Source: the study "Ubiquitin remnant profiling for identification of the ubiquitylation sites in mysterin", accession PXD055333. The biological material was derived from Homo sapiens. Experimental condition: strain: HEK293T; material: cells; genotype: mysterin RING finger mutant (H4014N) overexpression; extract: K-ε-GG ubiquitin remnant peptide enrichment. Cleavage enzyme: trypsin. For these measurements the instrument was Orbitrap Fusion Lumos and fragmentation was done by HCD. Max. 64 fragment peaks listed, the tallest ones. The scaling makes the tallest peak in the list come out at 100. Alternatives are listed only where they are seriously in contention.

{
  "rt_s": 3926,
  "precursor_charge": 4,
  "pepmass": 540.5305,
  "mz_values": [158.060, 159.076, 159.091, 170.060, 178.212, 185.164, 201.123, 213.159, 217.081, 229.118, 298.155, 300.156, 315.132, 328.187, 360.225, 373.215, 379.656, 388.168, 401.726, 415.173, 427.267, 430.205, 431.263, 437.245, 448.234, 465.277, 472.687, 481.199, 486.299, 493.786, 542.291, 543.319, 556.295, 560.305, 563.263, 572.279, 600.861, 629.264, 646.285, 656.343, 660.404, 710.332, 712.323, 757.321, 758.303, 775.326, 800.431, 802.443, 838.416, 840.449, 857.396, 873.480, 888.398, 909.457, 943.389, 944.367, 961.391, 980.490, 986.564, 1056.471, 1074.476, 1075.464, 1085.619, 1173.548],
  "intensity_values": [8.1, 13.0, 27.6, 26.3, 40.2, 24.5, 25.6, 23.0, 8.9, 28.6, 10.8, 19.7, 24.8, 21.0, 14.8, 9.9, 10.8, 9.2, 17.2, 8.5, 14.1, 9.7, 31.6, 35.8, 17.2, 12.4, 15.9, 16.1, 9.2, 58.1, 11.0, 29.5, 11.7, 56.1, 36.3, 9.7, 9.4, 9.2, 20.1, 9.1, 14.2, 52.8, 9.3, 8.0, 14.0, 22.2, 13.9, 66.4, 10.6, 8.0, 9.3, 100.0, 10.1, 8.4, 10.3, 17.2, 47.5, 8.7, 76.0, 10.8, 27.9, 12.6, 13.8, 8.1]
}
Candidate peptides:
1. WKDTDEADLVLAK(gg)EANVK	confident
Mods: a diglycine remnant of ubiquitin on K13
Calculated monoisotopic mass: 2158.0906 Da
Precursor mass error: +1.1 ppm
Intensity explained: 72%
Backbone bonds with an ion: 11 of 17
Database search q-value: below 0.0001
Species: Homo sapiens
Observed mass: 2158.093 Da
Stretches of unproven order: W1-D3, T4-D5, A7-D8, N16-K18
Fragment matches:
* 159.09 = W immonium
* 185.16 = LV-28 internal
* 201.12 = DL-28 internal
* 213.16 = LV internal
* 217.08 = DT internal
* 229.12 = DL internal
* 298.16 = b2-17
* 300.16 = ADL internal
* 315.13 = b5-17^2
* 328.19 = DLV internal
* 360.23 = y3
* 379.66 = b6-17^2
* 388.17 = b6^2
* 401.73 = y6^2
* 415.17 = b7-17^2
* 427.27 = LAK(gg) internal
* 430.21 = b3
* 431.26 = y4
* 437.25 = y7^2
* 472.69 = b8-17^2
* 481.20 = b8^2
* 493.79 = y8^2
* 542.29 = y5-18
* 543.32 = y9^2
* 560.31 = y5
* 629.26 = b5-17
* 646.29 = b5
* 757.32 = b6-18
* 758.30 = b6-17
* 775.33 = b6
* 802.44 = y6
* 873.48 = y7
* 943.39 = b8-18
* 944.37 = b8-17
* 961.39 = b8
* 986.56 = y8
* 1056.47 = b9-18
* 1074.48 = b9
* 1173.55 = b10